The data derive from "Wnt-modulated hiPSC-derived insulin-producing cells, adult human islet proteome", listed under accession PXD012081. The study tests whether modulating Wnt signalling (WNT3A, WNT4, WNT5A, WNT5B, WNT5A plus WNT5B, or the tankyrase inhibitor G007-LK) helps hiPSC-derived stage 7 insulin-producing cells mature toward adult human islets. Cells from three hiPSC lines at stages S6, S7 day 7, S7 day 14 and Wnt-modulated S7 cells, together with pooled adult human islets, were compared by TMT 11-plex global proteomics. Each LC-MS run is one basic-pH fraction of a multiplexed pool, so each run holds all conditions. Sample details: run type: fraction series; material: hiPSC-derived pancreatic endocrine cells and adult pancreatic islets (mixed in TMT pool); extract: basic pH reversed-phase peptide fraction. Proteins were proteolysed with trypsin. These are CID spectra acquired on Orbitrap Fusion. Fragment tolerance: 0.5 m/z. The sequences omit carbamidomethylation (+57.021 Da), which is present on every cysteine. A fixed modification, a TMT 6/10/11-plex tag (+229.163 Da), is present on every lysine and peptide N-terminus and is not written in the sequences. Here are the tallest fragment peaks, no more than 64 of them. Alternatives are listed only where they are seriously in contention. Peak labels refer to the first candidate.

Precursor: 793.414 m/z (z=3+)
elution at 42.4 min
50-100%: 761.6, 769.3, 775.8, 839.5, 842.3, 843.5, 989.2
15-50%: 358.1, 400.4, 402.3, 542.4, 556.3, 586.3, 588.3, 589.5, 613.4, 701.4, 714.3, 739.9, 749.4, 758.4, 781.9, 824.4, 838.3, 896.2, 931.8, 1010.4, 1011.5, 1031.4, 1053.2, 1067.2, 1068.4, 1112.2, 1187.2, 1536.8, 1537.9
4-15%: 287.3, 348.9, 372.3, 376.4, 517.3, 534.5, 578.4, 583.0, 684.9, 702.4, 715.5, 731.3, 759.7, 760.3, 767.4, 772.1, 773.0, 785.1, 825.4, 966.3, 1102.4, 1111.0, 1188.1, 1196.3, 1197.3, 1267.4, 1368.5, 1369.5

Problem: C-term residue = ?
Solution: Arginine, R.

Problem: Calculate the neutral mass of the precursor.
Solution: (m/z − 1.00728) × 3 = 2377.220 Da.

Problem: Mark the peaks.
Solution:
m/z 287.3: b1
m/z 358.1: b2
m/z 402.3: y3
m/z 517.3: y4
m/z 542.4: b4
m/z 556.3: b10++
m/z 588.3: y5
m/z 589.5: y5 isotope
m/z 613.4: b5
m/z 684.9: y12++
m/z 701.4: y6
m/z 702.4: y6 isotope
m/z 714.3: b6
m/z 769.3: y14++
m/z 838.3: y7
m/z 839.5: b15++
m/z 842.3: b7
m/z 843.5: b7 isotope
m/z 896.2: b16++
m/z 931.8: b17++
m/z 966.3: y8
m/z 989.2: b18++
m/z 1010.4: b9
m/z 1011.5: y19++
m/z 1053.2: b19++
m/z 1067.2: y9
m/z 1102.4: b20++
m/z 1267.4: y11
m/z 1368.5: y12
m/z 1369.5: y12 isotope
m/z 1536.8: y14
m/z 1537.9: y14 isotope

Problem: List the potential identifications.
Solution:
1. GAPSATQPATAETQHIADQVR	99%

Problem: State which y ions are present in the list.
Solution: y3, y4, y5, y6, y7, y8, y9, y11, y12, y14 and y19.

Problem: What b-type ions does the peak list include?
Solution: b1, b2, b4, b5, b6, b7, b9, b10, b15, b16, b17, b18, b19 and b20.

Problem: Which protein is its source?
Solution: Cystatin-B (CSTB, P04080), residues 4 to 24.